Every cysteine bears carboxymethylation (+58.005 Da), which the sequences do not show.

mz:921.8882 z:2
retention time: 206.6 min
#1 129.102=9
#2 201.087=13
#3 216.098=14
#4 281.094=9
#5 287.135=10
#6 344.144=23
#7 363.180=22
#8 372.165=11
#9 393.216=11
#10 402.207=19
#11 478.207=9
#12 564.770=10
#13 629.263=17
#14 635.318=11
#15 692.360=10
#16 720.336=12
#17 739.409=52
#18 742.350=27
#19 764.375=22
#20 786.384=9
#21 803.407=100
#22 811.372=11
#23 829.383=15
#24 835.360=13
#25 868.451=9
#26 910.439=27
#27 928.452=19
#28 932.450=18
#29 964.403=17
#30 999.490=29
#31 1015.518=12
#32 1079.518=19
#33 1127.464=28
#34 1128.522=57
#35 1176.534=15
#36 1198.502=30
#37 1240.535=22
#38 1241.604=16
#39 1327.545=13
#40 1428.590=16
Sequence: DDIATEAYEDELDMGR, high, 99%
Modifications: none
Formula: C75H115N19O33S
Mass error: -0.4 ppm
Explained intensity: 23%
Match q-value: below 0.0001
Measured neutral mass: 1841.762 Da
Assignments:
ion	m/z
b3	344.14
y3	363.18
y4	478.21
y6	720.34
y7	835.36
y8	964.40
y9	1127.46
y10	1198.50
y11	1327.55
y12	1428.59

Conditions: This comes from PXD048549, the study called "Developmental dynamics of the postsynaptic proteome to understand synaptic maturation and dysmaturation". The study's record names Callithrix jacchus and Mus musculus. Recorded for this sample: health: normal; time: adult; extract: postsynaptic density fraction. The enzyme used for digestion was trypsin. Fragmentation was carried out by HCD, with Q Exactive HF-X as the instrument.